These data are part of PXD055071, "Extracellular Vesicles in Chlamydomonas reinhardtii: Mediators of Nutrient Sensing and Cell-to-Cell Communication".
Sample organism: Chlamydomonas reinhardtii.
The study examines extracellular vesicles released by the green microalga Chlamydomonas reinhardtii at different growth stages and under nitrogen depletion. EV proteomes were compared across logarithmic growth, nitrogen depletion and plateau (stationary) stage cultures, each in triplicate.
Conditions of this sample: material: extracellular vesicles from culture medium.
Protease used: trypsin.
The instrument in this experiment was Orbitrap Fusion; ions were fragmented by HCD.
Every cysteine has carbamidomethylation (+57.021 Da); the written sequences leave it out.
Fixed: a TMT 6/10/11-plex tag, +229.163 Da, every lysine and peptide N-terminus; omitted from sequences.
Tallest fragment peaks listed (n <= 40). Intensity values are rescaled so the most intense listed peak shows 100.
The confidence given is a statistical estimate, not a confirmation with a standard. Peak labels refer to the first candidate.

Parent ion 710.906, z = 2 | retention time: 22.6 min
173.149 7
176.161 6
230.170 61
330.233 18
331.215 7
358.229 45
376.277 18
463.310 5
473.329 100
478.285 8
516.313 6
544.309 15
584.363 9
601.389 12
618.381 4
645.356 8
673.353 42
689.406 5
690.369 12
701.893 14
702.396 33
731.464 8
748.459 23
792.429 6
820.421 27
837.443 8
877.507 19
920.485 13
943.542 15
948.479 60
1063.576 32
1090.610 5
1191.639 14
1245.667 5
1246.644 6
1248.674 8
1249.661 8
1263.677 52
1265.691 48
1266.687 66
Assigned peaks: 473.329 y2, 230.170 whole tag, 948.479 b5, 358.229 b1, 673.353 b3, 702.396 p-NH3++, 1063.576 y6, 820.421 b4, 748.459 y4, 877.507 y5, 376.277 y1, 330.233 a1, 544.309 b2, 701.893 p-H2O++, 920.485 a5, 601.389 y3, 584.363 y3-NH3, 645.356 a3, 792.429 a4, 516.313 a2
Interpretation: QWEFQPK, probability 99%
Mods: only the fixed ones; Monoisotopic mass: 1419.7916 Da; Intensity explained: 66%; Cleavages seen: 6 of 6; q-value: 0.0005; Protein's organism: Chlamydomonas reinhardtii; Residues whose order the peaks leave open: none